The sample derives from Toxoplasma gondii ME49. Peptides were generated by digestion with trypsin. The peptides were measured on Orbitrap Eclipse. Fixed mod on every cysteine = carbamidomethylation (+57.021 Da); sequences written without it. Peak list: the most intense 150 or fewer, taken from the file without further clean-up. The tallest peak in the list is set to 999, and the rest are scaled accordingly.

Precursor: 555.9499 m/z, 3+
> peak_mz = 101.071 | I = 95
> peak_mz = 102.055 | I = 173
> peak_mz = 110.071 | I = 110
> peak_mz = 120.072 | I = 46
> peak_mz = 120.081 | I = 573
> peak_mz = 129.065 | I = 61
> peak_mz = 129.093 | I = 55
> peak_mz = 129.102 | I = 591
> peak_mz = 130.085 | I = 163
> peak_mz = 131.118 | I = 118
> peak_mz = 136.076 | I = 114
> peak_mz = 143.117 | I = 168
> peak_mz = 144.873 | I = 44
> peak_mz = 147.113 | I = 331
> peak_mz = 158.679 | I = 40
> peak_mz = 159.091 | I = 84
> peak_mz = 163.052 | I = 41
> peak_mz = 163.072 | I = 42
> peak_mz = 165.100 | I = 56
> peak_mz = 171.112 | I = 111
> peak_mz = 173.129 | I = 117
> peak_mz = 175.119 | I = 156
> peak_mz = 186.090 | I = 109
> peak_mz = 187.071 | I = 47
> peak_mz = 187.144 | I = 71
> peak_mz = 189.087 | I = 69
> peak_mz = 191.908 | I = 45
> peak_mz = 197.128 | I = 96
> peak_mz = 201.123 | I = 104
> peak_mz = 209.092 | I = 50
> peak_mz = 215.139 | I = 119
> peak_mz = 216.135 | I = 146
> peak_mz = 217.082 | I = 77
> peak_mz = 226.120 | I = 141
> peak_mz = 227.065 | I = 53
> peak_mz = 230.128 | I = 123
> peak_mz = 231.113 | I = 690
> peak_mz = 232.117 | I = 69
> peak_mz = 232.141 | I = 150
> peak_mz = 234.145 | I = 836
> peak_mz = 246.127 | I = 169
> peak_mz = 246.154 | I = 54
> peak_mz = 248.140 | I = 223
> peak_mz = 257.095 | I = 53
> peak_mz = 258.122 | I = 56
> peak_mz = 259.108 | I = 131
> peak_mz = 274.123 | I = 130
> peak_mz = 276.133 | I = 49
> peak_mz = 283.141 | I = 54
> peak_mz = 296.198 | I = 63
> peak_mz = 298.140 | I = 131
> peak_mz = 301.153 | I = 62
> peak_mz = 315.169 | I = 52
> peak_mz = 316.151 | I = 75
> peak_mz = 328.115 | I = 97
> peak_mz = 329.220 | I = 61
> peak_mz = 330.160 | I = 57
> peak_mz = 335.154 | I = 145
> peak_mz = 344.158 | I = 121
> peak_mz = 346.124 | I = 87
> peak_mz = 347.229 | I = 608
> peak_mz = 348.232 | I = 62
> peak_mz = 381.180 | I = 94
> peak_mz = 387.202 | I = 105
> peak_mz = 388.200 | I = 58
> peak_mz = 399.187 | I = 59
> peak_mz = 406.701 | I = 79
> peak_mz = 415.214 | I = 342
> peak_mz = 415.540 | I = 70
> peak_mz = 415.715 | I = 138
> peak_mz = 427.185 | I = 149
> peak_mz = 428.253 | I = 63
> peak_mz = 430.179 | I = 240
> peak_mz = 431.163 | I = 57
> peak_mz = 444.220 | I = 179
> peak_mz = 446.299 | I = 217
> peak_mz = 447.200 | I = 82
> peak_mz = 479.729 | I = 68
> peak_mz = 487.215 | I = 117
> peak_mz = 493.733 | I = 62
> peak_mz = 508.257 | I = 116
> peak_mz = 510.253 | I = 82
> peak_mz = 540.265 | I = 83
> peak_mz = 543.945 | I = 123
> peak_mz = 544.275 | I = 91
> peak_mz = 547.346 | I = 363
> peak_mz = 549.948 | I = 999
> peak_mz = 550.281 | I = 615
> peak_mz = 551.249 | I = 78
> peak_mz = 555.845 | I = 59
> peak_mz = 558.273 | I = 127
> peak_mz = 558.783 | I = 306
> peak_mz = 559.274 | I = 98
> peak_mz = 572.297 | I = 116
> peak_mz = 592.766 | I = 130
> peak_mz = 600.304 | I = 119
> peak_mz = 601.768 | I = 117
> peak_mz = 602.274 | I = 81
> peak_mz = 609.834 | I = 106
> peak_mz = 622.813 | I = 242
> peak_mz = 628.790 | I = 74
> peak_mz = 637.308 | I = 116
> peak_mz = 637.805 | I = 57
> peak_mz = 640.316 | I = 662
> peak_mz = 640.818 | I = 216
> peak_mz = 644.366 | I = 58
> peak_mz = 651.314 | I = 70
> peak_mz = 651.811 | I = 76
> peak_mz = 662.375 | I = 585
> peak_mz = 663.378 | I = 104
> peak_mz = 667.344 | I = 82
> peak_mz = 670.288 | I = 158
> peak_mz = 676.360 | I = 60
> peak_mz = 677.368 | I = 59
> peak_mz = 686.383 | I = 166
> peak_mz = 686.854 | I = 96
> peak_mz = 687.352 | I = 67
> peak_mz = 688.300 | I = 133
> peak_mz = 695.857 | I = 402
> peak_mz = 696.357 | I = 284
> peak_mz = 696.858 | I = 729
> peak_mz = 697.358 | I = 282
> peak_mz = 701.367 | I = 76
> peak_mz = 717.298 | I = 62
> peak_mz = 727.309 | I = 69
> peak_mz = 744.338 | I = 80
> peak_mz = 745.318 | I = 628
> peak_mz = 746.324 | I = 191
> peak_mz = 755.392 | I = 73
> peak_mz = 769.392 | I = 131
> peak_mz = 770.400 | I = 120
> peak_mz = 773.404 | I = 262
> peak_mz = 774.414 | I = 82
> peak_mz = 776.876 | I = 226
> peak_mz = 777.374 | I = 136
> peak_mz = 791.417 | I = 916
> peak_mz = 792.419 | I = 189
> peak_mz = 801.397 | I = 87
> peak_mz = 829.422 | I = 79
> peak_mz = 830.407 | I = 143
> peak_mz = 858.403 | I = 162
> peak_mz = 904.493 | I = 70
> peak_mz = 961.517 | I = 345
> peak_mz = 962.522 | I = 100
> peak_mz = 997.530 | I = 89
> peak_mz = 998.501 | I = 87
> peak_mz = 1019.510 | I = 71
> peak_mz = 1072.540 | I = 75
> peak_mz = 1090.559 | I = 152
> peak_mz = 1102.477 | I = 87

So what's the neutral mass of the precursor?
1664.828 Da [(m/z − 1.00728) × 3].

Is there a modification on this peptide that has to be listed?
No, nothing to report.

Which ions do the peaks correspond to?
| m/z | ion |
|---|---|
| 147.113 | y1+ |
| 234.145 | y2+ |
| 347.229 | y3+ |
| 446.299 | y4+ |
| 547.346 | y5+ |
| 662.375 | y6+ |
| 791.417 | y7+ |
| 904.493 | y8+ |
| 961.517 | y9+ |
| 1090.559 | y10+ |
| 609.834 | y11++ |
| 667.344 | y12++ |
| 695.857 | y13++ |
| 769.392 | y14++ |
| 276.133 | b2+ |
| 129.102 | y1-H2O+ |
| 130.085 | y1-NH3+ |
| 216.135 | y2-H2O+ |
| 329.220 | y3-H2O+ |
| 215.139 | y4-NH3++ |
| 644.366 | y6-H2O+ |
| 773.404 | y7-H2O+ |
| 387.202 | y7-H2O++ |
| 1072.540 | y10-H2O+ |
| 686.854 | y13-H2O++ |
| 258.122 | b2-H2O+ |
| 259.108 | b2-NH3+ |
| 430.179 | b4-H2O+ |
| 431.163 | b4-NH3+ |
| 558.273 | b5-H2O+ |
| 688.300 | b6-NH3+ |
| 344.158 | b6-H2O++ |
| 744.338 | b7-H2O+ |
| 745.318 | b7-NH3+ |
| 858.403 | b8-NH3+ |
| 493.733 | b9-H2O++ |
| 1102.477 | b10-NH3+ |
| 551.249 | b10-H2O++ |
| 601.768 | b11-H2O++ |
| 651.314 | b12-H2O++ |
| 101.071 | a1+ |
| 248.140 | a2+ |
| 549.948 | parent-H2O+++ |
| 143.117 | GI-CO internal |
| 171.112 | GI internal |
| 173.129 | TV-CO internal |
| 187.071 | EG internal |
| 189.087 | DT-CO internal |
| 201.123 | TV internal |
| 217.082 | DT internal |
| 298.140 | DTV-H2O internal |
| 301.153 | GDK internal |
| 315.169 | KEG internal |
| 316.151 | DTV internal |
| 328.115 | EDT-H2O internal |
| 346.124 | EDT internal |
| 428.253 | KEGI internal |
| 102.055 | imm E |
| 120.081 | imm F |
| 348.232 | y3+ isotope |
| 550.281 | parent-H2O+++ isotope |
| 559.274 | b5-H2O+ isotope |
| 602.274 | b11-H2O++ isotope |
| 651.811 | b12-H2O++ isotope |
| 663.378 | y6+ isotope |
| 687.352 | y13-H2O++ isotope |
| 696.357 | y13++ isotope |
| 746.324 | b7-NH3+ isotope |
| 774.414 | y7-H2O+ isotope |
| 792.419 | y7+ isotope |
| 962.522 | y9+ isotope |

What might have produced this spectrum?
QFGDKEGIEDTVLSK
Assignment confidence: confident

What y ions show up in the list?
y1, y2, y3, y4, y5, y6, y7, y8, y9, y10, y11, y12, y13 and y14.

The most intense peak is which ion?
mz=549.948; ion=parent-H2O+++; description=the whole peptide after loss of water